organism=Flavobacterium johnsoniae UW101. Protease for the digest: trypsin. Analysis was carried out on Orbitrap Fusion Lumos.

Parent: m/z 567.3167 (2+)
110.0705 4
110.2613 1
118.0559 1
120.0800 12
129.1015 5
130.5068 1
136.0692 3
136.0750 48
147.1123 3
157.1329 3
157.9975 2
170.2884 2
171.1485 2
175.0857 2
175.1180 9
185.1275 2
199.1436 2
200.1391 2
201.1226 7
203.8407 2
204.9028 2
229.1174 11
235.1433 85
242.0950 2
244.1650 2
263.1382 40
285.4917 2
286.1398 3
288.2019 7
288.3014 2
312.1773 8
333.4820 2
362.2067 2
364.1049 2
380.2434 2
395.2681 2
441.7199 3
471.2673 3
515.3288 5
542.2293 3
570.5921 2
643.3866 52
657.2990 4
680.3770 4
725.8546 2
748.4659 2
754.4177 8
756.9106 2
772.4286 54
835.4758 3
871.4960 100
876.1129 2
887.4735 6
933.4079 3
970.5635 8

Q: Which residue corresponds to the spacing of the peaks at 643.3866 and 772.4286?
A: gap=129.0420; residue=glutamate (E); residue mass=129.0426

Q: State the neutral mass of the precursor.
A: 1132.619 Da. Working: subtract the proton mass 1.00728 from the m/z, then multiply by 2.

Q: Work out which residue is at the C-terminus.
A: Arginine, symbol R.

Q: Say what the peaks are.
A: y1 +R = 175.1180; y2 +I = 288.2019; y4 +NL = 515.3288; y6 +GA = 643.3866; y7 +E = 772.4286; y8 +V = 871.4960; y9 +V = 970.5635; b2 +YV = 263.1382; b3 +V = 362.2067; y7-H2O = 754.4177; a2 = 235.1433; int(VV-CO) = 171.1485; int(VV) = 199.1436; int(VE-CO) = 201.1226; int(VE) = 229.1174; int(VEG) = 286.1398; imm. Y = 136.0750

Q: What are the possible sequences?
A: {"YVVEGANLIR": "99%"}

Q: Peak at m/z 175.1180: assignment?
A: The identity of the m/z 175.1180 peak is y1: the last residue (R), charge 1+.

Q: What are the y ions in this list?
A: y1, y2, y4, y6, y7, y8 and y9.

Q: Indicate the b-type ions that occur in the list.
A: b2 and b3.

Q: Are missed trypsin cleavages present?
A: No missed sites.